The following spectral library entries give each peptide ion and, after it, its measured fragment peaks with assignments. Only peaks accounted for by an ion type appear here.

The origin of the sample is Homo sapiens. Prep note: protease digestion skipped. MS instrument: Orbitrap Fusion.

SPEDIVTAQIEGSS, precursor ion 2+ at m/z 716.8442
193.082/21% [y2]
379.145/22% [y4]
429.162/100% [b4]
514.248/27% [a5]
542.246/40% [b5]
641.315/11% [b6]
742.363/11% [b7]
795.393/13% [b8-H2O]
941.463/36% [b9]
Confidence in the match: secure, 99%